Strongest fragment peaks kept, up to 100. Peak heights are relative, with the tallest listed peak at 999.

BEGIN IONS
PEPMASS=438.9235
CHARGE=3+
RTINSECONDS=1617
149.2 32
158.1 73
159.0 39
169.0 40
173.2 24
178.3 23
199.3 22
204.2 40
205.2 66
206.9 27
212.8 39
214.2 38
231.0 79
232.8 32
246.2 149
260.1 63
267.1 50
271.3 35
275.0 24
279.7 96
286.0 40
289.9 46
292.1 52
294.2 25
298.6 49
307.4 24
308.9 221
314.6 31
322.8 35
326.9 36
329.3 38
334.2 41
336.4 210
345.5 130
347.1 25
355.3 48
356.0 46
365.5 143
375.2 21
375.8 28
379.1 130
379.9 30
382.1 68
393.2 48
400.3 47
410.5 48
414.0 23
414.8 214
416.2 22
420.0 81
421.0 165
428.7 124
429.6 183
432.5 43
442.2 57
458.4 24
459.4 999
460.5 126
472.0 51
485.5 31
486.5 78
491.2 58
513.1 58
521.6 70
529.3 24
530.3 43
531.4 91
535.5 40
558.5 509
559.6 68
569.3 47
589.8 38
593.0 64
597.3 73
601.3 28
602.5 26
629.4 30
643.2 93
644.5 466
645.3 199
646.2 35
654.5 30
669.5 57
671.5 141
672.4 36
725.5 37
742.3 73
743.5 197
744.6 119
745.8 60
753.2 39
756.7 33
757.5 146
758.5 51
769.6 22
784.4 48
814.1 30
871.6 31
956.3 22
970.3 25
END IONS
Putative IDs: {"MKDGVILVNVAR": "99%"}
Molecular formula: C57H103N17O16S
Calculated monoisotopic mass: 1313.7489 Da
Precursor mass error: -0.2 ppm
Share of listed intensity explained: 45%
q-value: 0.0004
Order not shown by the fragments: M1-D3, G4-V5, A11-R12
Identified fragments: y2 (246.2) | y6++ (336.4) | y3 (345.5) | b3 (375.2) | b7++ (379.1) | b8-H2O++ (420.0) | b8++ (428.7) | y4 (459.4) | y4 isotope (460.5) | b5 (531.4) | y5 (558.5) | y5 isotope (559.6) | b6 (644.5) | b6 isotope (645.3) | y6 (671.5) | y6 isotope (672.4) | b7 (757.5) | b7 isotope (758.5)

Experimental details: The study's record names Acetobacterium wieringae and Anaerotignum neopropionicum DSM 3847. Conditions of this sample: strain: Acetobacterium wieringae strain JM + Anaerotignum neopropionicum DSM 3847; material: cell pellet; treatment: carbon monoxide with 20 mM acetate; medium: basal medium with 1 mM formate, 0.1 g/L yeast extract, 20 mM acetate, CO/N2/CO2 (50:30:20) headspace; time: day 15; extract: SDS lysate, in-gel trypsin digest; fraction: gel slice 2. Enzymatic digestion was performed using trypsin. Peptides were fragmented with CID and the spectra were recorded on LTQ Orbitrap. Fragments were measured at unit resolution, so match them within 0.5 m/z.